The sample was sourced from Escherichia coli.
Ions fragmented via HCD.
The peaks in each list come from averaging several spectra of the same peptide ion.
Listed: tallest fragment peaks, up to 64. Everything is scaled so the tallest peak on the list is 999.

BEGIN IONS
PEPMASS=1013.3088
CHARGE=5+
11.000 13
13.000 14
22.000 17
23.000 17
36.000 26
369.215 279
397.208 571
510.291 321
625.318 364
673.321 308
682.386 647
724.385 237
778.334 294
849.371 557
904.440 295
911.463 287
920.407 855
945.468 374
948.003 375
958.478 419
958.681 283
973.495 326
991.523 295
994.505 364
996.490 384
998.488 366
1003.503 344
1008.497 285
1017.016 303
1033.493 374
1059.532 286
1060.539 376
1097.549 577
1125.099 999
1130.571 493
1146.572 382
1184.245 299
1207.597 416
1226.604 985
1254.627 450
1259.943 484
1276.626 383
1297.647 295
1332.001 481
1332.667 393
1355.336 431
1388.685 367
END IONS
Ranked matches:
1. FEPEAVINVATLTGAC[+57.0215]VIALGHHITGLM[+15.9949]AN[+0.9840]HNPLAHELIAASEQSGDR - 0.35
2. FEPEAVIN[+0.9840]VATLTGAC[+57.0215]VIALGHHITGLM[+15.9949]ANHNPLAHELIAASEQSGDR - 0.35
3. FEPEAVINVATLTGAC[+57.0215]VIALGHHITGLM[+15.9949]ANHN[+0.9840]PLAHELIAASEQSGDR - 0.20
Same sequence; the site is what is uncertain.
Peak assignments (top candidate):
- 397.208: internal-PEAV
- 510.291: internal-PEAVI
- 673.321: b6
- 778.334: y7
- 849.371: y8
- 920.407: y9
- 998.488: y28+++
- 1033.493: y10
- 1097.549: y31+++
- 1130.571: y32+++
- 1146.572: y11
- 1207.597: y34+++
- 1226.604: y35+++
- 1355.336: y39+++